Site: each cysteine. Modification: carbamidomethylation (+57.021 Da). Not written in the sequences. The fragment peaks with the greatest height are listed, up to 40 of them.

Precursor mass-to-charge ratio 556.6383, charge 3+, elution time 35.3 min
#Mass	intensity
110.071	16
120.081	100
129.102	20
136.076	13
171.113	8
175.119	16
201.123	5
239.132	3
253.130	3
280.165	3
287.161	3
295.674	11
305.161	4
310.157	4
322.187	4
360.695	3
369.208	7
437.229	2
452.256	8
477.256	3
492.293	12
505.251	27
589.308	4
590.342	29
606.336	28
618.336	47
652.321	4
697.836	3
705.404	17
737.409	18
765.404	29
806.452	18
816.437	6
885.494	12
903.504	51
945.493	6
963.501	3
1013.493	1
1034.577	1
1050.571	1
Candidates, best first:
1. YRGQIFPTVNGLFR (0.99)
Molecular formula: C78H118N22O19
Bond coverage: 9 of 13
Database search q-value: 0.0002
Neutral mass: 1666.893 Da
Order not fixed by the main ion series: Y1-Q4, G11-L12
Explained peaks: 120.081 Imm-F; 136.076 Imm-Y; 171.113 int GL; 175.119 y1; 201.123 int TV; 253.130 b4++; 305.161 y2-NH3; 322.187 y2; 452.256 y8++; 477.256 a4; 492.293 y4; 505.251 b4; 589.308 y5-NH3; 590.342 a5; 606.336 y5; 618.336 b5; 705.404 y6; 737.409 a6; 765.404 b6; 806.452 y7; 885.494 y8-H2O; 903.504 y8; 945.493 b8-H2O; 963.501 b8; 1050.571 y9

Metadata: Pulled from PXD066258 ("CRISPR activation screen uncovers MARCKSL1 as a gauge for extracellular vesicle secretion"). The sample was sourced from Homo sapiens. TurboID streptavidin pull-down gel bands; reduction, alkylation, in-gel trypsin digestion. The proteins were cleaved with trypsin. The peptide ions were fragmented by HCD.